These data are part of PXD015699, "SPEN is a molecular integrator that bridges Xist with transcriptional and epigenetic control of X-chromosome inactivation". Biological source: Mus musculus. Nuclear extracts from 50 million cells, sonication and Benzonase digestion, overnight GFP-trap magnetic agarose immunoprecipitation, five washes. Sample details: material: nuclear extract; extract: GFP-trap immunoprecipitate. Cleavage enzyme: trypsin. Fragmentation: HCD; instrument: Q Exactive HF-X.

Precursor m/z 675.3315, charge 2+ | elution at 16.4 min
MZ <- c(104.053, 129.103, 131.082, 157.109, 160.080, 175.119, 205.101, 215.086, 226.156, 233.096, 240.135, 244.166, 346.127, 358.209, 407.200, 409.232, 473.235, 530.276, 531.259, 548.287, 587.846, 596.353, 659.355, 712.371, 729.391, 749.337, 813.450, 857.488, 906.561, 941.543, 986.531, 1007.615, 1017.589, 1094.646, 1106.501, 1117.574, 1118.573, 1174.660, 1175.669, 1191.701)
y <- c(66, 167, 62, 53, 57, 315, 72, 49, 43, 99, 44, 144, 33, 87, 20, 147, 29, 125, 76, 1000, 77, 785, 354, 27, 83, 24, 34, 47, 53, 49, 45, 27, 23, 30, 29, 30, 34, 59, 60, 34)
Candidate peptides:
  MTMEKQKDNPK 0.99
PTMs: none
Calculated monoisotopic mass: 1348.6479 Da
Mass error: +0.4 ppm
Backbone bonds with an ion: 8 of 10
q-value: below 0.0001
Source protein: Calcium homeostasis endoplasmic reticulum protein (Cherp, Q8CGZ0)
Protein positions: 33-43
Protein's organism: Mus musculus
Neutral mass: 1348.648 Da
Stretches of unproven order: M1-T2, P10-K11
Assigned peaks:
| m/z | ion |
|---|---|
| 104.053 | M immonium |
| 129.103 | y1-H2O |
| 205.101 | a2 |
| 215.086 | b2-H2O |
| 226.156 | y2-H2O |
| 233.096 | b2 |
| 244.166 | y2 |
| 346.127 | b3-H2O |
| 358.209 | y3 |
| 473.235 | y4 |
| 712.371 | y6-NH3 |
| 729.391 | y6 |
| 749.337 | b6 |
| 857.488 | y7 |
| 986.531 | y8 |
| 1106.501 | b9 |
| 1117.574 | y9 |
| 1118.573 | y9 M+1 |